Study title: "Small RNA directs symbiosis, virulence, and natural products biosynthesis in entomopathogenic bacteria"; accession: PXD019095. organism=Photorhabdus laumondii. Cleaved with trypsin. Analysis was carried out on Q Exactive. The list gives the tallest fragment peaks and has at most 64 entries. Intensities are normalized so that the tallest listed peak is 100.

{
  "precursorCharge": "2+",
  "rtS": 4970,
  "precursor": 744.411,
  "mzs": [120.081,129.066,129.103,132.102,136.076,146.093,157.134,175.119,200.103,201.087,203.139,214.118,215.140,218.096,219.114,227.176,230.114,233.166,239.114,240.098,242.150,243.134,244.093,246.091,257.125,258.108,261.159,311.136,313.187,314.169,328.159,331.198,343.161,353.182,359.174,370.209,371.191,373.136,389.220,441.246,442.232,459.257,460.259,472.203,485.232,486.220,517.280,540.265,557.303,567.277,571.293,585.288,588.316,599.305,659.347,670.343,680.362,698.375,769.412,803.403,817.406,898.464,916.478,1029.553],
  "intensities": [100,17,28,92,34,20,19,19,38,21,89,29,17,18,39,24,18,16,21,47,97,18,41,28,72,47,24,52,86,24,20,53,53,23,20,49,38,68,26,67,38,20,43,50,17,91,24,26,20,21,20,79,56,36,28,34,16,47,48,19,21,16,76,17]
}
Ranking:
1) VN[Deamidated]QELIAFLQQAL | 0.55
2) VNQ[Deamidated]ELIAFLQQAL | 0.45
Positional isomers that this scan does not fully resolve.
From protein: Alpha/beta fold hydrolase (GPY51_15390, A0A6L9JR79) | Residues: 256-268 | Neutral mass: 1486.807 Da
Fragment matches, taking the likeliest candidate:
- y(1), 132.10
- y(2), 203.14
- y(3), 331.20
- y(4), 459.26
- b(3), 343.16
- b(4), 472.20
- b(5), 585.29
- b(6), 698.38
- b(7), 769.41
- b(8), 916.48
- y(3)-H2O, 313.19
- y(3)-NH3, 314.17
- y(4)-H2O, 441.25
- y(4)-NH3, 442.23
- b(5)-H2O, 567.28
- b(6)-H2O, 680.36
- b(8)-H2O, 898.46
- int(QQA), 328.16
- int(QEL-H2O), 353.18
- int(LQQ), 370.21
- int(QEL), 371.19
- int(N[Deamidated]QE), 373.14
- int(FLQ), 389.22
- int(AFLQ), 460.26
- int(N[Deamidated]QEL), 486.22
- int(FLQQ), 517.28
- imm(F), 120.08